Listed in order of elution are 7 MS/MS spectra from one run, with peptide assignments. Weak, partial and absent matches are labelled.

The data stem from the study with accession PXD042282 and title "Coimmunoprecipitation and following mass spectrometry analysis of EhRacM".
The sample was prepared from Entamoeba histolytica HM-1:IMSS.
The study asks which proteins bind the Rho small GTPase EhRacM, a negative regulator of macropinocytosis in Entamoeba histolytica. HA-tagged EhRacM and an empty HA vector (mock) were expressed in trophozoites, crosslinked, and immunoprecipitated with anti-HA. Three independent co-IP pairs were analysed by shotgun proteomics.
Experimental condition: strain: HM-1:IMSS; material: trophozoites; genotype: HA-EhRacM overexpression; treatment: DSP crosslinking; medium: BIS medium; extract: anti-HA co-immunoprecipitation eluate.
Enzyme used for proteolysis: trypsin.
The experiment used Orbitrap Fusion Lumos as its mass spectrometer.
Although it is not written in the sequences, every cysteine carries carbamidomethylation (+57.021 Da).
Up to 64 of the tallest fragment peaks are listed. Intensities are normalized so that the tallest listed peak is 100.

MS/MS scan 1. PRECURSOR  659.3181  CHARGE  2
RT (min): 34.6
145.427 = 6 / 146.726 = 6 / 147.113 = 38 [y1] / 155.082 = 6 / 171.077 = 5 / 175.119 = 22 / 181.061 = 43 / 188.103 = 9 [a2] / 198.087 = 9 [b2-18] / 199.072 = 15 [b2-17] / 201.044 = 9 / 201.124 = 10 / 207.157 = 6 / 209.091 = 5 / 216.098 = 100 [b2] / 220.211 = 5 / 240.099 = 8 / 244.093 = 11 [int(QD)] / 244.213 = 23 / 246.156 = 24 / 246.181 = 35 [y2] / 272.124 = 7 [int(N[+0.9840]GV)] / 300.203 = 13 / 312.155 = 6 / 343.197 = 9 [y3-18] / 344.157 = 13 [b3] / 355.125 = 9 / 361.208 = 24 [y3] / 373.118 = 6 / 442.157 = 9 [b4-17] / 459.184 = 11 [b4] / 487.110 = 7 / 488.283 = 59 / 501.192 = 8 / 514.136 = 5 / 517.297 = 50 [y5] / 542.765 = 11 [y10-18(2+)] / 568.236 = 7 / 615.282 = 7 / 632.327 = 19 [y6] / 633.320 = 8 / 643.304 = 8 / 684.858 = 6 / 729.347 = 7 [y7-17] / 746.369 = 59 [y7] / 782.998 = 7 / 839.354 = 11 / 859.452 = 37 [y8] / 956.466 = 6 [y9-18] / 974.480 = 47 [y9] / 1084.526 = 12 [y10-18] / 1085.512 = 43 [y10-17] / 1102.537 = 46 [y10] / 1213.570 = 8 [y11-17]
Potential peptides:
* SQQDINN[+0.9840]GVDVK, 99%

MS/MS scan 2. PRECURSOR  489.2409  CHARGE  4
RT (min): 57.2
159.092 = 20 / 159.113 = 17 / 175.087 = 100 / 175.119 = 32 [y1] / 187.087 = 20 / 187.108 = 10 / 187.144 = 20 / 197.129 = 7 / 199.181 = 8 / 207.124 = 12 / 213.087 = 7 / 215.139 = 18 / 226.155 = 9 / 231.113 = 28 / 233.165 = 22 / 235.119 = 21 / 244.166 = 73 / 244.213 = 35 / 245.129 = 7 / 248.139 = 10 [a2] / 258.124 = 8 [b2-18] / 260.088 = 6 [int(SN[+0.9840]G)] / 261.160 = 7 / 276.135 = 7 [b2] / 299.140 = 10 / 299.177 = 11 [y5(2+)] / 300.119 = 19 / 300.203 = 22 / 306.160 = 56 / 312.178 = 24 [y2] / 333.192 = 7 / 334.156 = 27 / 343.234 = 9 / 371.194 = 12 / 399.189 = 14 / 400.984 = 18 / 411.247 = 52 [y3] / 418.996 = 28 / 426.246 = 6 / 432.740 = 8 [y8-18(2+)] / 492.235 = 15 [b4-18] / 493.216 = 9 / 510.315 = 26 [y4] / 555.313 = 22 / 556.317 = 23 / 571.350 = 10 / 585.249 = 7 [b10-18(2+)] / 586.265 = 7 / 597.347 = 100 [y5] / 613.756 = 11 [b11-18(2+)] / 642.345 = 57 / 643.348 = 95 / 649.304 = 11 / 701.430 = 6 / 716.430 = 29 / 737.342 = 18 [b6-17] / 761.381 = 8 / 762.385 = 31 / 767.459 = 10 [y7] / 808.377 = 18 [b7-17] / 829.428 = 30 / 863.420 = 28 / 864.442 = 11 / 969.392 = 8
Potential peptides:
* QFPHPFACSN[+0.9840]GISVVHR, 50%

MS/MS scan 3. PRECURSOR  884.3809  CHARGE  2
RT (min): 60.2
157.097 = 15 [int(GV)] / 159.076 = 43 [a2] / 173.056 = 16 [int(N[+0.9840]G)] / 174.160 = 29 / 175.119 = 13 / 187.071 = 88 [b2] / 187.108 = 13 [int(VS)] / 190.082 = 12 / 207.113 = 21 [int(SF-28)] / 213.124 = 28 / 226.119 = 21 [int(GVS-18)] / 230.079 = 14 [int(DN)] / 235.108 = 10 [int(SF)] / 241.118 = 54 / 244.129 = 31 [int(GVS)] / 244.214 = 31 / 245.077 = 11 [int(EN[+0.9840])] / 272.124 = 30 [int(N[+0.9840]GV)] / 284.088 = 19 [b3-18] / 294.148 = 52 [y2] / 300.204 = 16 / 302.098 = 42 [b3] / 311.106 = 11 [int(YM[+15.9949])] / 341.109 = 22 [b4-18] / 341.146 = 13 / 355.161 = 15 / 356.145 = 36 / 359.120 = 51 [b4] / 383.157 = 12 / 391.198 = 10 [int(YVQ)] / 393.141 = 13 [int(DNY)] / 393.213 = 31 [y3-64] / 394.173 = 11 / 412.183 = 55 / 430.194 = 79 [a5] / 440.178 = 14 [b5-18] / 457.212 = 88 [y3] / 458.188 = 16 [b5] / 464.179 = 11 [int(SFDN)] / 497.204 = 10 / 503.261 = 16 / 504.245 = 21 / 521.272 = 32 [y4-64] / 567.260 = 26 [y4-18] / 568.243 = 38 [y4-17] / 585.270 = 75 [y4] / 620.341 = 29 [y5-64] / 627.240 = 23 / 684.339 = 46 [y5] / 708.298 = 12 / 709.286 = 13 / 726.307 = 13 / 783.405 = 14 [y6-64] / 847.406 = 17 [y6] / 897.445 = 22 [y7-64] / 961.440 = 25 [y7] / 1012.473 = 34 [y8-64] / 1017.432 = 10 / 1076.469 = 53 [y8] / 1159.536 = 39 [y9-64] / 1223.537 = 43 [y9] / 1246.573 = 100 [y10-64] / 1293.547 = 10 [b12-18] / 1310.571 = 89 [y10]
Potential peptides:
* GEN[+0.9840]GVSFDNYVQYM[+15.9949]K, 99%

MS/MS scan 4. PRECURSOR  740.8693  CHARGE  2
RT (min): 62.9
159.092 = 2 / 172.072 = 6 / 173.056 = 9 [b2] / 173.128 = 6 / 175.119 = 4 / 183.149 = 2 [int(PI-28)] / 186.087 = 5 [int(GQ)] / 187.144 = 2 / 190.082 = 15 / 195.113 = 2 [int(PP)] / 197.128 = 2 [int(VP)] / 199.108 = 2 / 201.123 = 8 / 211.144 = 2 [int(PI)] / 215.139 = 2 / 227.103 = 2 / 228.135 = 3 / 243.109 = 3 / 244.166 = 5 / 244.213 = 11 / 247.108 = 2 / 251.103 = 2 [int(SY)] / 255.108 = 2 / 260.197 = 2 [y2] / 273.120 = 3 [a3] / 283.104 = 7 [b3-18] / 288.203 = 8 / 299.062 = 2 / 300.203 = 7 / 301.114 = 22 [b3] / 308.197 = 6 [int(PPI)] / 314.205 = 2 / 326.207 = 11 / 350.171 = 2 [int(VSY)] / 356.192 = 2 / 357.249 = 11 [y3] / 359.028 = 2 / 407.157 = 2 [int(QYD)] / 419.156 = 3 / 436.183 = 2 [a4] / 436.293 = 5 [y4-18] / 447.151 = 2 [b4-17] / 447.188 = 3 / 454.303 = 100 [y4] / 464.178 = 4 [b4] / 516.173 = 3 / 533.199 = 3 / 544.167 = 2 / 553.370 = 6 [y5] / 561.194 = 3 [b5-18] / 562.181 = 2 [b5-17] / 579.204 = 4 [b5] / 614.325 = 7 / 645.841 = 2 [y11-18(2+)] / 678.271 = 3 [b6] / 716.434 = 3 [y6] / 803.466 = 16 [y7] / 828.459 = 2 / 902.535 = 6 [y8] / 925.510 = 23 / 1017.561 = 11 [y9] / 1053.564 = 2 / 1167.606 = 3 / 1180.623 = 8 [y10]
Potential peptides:
* N[+0.9840]GQYDVSYVPPIK, 95%

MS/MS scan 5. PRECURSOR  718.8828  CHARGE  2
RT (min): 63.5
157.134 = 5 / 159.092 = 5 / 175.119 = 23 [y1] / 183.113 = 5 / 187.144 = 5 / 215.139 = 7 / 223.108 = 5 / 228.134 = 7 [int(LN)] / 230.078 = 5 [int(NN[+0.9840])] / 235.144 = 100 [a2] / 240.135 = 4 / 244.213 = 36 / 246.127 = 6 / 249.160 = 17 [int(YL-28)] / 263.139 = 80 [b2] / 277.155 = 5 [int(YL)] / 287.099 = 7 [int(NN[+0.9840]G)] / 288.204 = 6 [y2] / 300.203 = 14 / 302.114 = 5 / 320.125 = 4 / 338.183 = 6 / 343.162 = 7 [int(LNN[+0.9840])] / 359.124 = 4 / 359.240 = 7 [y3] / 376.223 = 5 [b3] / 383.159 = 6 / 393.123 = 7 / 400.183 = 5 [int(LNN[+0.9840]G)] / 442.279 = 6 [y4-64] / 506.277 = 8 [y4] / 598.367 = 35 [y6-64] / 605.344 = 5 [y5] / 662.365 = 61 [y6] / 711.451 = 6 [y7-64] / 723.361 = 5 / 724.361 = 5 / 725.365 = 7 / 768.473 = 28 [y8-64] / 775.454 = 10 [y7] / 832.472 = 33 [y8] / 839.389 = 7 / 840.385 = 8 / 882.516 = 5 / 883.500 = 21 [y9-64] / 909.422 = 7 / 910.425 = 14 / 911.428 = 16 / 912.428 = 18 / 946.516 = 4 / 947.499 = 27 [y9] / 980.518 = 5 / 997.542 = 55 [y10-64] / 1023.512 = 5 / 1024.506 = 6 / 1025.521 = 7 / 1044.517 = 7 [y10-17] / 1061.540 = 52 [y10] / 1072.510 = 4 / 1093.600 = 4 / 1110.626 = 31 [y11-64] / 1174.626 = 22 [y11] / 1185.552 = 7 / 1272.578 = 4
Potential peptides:
* VYLNN[+0.9840]GIGVM[+15.9949]ALR, 95%

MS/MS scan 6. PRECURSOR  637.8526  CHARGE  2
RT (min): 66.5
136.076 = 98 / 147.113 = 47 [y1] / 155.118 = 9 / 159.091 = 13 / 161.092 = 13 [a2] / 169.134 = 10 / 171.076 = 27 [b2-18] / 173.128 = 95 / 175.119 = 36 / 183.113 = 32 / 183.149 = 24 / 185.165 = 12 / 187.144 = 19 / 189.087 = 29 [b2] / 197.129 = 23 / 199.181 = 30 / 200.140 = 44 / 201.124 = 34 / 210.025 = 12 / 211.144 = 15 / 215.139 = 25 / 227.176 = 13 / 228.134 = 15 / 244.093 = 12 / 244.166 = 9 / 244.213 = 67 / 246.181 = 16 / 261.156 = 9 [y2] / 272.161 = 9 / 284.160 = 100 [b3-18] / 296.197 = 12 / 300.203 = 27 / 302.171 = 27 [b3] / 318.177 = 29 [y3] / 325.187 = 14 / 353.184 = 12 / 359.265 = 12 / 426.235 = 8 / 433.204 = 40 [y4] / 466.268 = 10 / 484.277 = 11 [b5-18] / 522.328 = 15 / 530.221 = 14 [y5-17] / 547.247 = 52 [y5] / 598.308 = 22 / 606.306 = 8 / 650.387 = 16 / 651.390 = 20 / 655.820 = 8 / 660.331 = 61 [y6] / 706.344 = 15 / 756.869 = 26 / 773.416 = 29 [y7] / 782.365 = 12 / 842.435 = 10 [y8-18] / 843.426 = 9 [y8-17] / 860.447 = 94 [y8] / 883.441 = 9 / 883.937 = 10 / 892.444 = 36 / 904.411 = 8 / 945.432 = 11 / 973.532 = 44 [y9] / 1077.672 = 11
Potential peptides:
* STLLSIINN[+0.9840]GNK, 98%

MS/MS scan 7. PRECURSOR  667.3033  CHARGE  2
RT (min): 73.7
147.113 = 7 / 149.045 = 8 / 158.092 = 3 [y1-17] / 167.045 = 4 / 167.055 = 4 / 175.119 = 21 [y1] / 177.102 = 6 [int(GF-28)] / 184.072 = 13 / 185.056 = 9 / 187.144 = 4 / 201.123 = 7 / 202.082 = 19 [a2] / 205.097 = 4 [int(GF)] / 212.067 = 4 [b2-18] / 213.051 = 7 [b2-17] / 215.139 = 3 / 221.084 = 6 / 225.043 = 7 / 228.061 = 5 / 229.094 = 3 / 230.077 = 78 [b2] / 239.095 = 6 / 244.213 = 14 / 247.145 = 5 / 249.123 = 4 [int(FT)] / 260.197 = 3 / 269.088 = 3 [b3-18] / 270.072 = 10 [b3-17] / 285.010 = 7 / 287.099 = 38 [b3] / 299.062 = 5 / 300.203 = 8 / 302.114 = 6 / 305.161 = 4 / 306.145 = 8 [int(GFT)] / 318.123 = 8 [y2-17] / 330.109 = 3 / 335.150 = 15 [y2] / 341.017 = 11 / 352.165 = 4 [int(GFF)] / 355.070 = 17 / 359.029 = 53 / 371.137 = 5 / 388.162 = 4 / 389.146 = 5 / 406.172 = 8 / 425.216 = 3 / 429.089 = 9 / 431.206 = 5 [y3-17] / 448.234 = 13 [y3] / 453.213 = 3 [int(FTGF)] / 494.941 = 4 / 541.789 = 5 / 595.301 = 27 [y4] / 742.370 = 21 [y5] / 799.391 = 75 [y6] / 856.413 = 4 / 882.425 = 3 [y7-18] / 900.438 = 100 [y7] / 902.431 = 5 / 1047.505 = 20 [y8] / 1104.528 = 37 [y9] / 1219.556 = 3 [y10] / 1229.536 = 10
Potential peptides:
* NN[+0.9840]GFTGFFICR, 95%